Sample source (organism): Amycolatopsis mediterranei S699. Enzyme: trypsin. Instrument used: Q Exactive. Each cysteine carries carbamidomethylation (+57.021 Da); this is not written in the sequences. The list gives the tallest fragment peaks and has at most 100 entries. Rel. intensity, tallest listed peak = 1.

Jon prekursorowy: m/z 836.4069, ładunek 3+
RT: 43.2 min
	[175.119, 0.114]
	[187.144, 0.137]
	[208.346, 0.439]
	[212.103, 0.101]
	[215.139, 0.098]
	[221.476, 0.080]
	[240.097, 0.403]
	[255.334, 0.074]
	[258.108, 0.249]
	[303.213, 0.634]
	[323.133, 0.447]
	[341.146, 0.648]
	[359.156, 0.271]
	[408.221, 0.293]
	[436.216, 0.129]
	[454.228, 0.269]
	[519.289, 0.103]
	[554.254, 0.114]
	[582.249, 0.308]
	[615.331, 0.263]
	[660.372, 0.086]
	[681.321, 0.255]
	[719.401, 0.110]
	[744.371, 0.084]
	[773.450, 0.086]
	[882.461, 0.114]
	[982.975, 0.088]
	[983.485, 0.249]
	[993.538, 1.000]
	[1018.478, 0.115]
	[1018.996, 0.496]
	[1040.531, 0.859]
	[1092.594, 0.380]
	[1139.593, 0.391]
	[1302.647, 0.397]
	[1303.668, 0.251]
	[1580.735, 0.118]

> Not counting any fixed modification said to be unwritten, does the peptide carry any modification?
Nope.

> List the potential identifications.
EQTIANGDVNYYVGTYSITDKR
Confidence: 99%

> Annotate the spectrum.
- y1, 175.119
- TI-28 internal, 187.144
- TI internal, 215.139
- b2-18, 240.097
- b2, 258.108
- y2, 303.213
- b3-18, 341.146
- b3, 359.156
- b4-18, 454.228
- y4, 519.289
- y6, 719.401
- y7, 882.461
- y17(2+), 982.975
- y18(2+), 1018.478
- y9, 1040.531
- y10, 1139.593
- y11, 1302.647

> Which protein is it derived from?
ABC transporter substrate-binding protein (RAM_12015, A0A9R0NUI9), residues 125 to 146.

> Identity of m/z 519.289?
What appears at m/z 519.289 is y4, namely the last 4 residues (TDKR), charge 1+.

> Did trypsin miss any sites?
Missed cleavage count: 1; located after K21.

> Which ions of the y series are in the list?
y1, y2, y4, y6, y7, y9, y10, y11, y17 and y18.